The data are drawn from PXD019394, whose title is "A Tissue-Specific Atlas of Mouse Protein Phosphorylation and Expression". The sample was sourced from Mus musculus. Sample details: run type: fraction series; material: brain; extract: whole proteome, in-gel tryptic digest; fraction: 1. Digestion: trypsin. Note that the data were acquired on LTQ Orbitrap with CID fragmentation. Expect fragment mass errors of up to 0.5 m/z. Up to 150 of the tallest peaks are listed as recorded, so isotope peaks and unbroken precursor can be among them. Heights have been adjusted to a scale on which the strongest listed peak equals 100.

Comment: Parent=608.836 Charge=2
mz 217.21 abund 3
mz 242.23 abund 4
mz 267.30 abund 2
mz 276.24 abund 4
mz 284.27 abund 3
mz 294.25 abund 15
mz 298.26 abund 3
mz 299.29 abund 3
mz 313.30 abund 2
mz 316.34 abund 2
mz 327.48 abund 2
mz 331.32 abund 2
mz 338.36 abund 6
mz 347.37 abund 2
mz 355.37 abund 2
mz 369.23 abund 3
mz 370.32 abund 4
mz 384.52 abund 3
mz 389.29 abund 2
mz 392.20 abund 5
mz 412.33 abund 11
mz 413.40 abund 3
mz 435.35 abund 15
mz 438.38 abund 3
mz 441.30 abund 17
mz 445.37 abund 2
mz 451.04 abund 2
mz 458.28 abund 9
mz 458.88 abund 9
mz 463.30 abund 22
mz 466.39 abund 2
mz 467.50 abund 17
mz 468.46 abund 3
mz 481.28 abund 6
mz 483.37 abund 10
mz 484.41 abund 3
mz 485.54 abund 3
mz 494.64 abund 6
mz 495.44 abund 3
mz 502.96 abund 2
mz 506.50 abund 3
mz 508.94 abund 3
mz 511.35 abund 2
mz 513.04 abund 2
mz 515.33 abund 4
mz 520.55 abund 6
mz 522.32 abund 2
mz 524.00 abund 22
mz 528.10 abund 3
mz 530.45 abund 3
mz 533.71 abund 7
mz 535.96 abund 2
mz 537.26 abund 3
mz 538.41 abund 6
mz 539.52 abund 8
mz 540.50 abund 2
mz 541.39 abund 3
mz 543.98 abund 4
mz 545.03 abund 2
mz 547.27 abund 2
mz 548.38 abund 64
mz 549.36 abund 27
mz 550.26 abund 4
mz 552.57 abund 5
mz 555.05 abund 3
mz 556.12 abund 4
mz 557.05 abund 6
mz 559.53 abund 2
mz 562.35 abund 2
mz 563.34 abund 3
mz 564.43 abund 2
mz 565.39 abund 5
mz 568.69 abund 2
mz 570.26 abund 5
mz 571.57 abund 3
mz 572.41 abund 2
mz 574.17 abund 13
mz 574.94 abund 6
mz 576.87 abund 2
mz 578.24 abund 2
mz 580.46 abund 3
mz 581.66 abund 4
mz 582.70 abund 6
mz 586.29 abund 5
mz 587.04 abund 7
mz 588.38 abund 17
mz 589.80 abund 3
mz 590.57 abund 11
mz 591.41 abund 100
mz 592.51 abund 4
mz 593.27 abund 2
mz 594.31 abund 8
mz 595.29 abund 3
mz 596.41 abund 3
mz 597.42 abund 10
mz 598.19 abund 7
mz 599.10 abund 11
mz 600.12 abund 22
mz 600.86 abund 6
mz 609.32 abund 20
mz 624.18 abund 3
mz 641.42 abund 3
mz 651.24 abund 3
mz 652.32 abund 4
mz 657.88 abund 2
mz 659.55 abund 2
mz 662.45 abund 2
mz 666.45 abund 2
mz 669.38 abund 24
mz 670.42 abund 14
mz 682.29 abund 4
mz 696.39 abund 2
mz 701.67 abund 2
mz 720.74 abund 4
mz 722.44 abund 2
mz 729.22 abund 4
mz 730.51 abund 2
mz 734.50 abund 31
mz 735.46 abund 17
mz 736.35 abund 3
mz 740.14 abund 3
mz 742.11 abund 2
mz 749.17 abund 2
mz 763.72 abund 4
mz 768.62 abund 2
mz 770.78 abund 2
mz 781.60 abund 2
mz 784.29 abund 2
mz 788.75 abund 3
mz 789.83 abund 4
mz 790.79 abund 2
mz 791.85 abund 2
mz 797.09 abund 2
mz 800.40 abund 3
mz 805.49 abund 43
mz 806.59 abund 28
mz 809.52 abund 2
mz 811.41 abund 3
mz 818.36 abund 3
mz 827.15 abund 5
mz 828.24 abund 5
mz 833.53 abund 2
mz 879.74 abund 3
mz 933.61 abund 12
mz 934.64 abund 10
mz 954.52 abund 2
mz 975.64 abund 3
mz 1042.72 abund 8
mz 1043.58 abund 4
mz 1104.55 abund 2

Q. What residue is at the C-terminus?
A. Arginine, written R.

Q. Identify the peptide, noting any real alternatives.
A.
#1 LGIQAE[Carbamidomethyl]PLYR, 90%

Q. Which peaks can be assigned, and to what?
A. 284.27 b3; 412.33 b4; 413.40 b4 13C; 458.28 y7-H2O 2+; 467.50 y7 2+; 483.37 b5; 484.41 b5 13C; 524.00 y8 2+; 548.38 y4; 549.36 y4 13C; 600.12 p-H2O 2+; 669.38 b6; 670.42 b6 13C; 734.50 y5; 735.46 y5 13C; 805.49 y6; 806.59 y6 13C; 933.61 y7; 1042.72 b9; 1043.58 b9 13C

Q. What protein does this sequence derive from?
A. Microtubule-associated protein 1A (Map1a, Q9QYR6), residues 169 to 178.

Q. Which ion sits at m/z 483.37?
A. m/z 483.37 is identified as b5, representing the first 5 residues (LGIQA), charge 1+.